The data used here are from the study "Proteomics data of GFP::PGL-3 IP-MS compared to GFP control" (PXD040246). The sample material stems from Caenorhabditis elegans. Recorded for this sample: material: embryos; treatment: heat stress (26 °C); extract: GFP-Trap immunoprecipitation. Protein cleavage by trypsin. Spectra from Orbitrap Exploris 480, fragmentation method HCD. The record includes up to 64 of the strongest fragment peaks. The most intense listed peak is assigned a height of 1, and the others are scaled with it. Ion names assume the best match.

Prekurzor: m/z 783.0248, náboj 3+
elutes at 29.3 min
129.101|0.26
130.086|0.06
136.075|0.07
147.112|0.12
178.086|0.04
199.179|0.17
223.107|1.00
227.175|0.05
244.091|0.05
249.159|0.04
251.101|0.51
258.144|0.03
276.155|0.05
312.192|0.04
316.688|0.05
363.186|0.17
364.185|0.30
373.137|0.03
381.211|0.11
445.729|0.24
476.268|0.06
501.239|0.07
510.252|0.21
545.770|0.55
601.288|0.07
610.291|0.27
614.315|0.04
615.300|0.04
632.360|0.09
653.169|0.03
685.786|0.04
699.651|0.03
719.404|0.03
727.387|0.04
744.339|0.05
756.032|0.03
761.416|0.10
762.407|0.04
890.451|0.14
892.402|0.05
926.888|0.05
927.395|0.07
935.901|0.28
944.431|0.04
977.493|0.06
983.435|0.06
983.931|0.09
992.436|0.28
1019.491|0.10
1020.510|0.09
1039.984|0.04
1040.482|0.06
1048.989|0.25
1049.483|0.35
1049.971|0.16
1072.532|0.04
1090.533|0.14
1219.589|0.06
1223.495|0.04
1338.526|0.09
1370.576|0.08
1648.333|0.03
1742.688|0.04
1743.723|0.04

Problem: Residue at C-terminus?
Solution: K = lysine.

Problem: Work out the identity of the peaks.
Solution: 147.112 y1 | 276.155 y2 | 363.186 y3 | 476.268 y4 | 632.360 y5 | 316.688 y5²⁺ | 761.416 y6 | 381.211 y6²⁺ | 890.451 y7 | 445.729 y7²⁺ | 1019.491 y8 | 510.252 y8²⁺ | 1090.533 y9 | 545.770 y9²⁺ | 1219.589 y10 | 610.291 y10²⁺ | 1370.576 y11 | 685.786 y11²⁺ | 1742.688 y14 | 935.901 y15²⁺ | 992.436 y16²⁺ | 1048.989 y17²⁺ | 251.101 b2 | 364.185 b3 | 719.404 b6 | 977.493 b8 | 129.101 y1-H2O | 130.086 y1-NH3 | 258.144 y2-H2O | 501.239 y8-H2O²⁺ | 1072.532 y9-H2O | 601.288 y10-H2O²⁺ | 926.888 y15-H2O²⁺ | 983.435 y16-H2O²⁺ | 1039.984 y17-H2O²⁺ | 1040.482 y17-NH3²⁺ | 927.395 b15-H2O²⁺ | 983.931 b16-H2O²⁺ | 223.107 a2 | 199.179 int(LL-CO) | 227.175 int(LL) | 244.091 int(NE) | 136.075 imm. Y | 1049.483 y17²⁺ iso1

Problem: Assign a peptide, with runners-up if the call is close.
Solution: SYLLKNEEC[+47.9847]EAEEERLSEK
Estimated probability: 90%

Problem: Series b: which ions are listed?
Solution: b2, b3, b6 and b8.